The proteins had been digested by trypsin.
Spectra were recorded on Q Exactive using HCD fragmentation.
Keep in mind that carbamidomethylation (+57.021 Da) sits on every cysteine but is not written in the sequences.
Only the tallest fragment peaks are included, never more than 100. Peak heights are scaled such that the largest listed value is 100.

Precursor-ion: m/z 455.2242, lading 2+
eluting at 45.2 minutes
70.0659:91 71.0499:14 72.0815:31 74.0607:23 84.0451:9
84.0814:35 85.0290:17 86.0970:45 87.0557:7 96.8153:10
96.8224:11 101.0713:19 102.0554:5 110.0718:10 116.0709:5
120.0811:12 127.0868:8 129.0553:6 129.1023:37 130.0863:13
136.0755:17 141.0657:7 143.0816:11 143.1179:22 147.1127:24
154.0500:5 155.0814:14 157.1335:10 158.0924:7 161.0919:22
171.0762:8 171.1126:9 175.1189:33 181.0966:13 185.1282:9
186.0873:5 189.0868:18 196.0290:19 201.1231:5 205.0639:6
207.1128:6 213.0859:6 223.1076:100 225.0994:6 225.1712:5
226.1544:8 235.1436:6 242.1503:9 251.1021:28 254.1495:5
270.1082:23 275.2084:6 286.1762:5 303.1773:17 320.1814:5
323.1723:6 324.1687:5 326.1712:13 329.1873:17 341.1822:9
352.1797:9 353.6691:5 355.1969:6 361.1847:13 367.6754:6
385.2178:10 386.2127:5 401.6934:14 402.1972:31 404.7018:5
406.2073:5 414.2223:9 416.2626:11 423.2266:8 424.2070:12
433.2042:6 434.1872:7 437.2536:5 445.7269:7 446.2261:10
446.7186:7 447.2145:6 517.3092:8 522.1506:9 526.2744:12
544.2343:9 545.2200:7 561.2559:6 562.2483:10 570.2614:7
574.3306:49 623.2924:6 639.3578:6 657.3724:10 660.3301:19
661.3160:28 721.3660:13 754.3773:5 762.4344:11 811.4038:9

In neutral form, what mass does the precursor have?
From (m/z − 1.00728) × 2 we get 908.434 Da.

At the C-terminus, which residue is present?
Arginine (R).

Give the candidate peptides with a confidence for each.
{"TSM[Oxidation]GTLGAR": "99%"}

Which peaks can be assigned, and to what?
a1 at 74.0607, imm(L/I) at 86.0970, y1-NH3 at 158.0924, a2 at 161.0919, b2-H2O at 171.0762, y1 at 175.1189, b2 at 189.0868, internal-LGA at 242.1503, y3 at 303.1773, y7-CH4SO++ at 329.1873, y7-H2O++ at 352.1797, y7++ at 361.1847, y8++ at 404.7018, y4 at 416.2626, prec-CH4SO++ at 423.2266, prec-H2O++ at 446.2261, y5 at 517.3092, y6 at 574.3306, y7-CH4SO at 657.3724, y7 at 721.3660

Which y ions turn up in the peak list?
y1, y3, y4, y5, y6, y7 and y8.

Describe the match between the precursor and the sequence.
Calculated m/z 455.2266 implies an error of -5.2 ppm.

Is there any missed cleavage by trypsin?
It has none.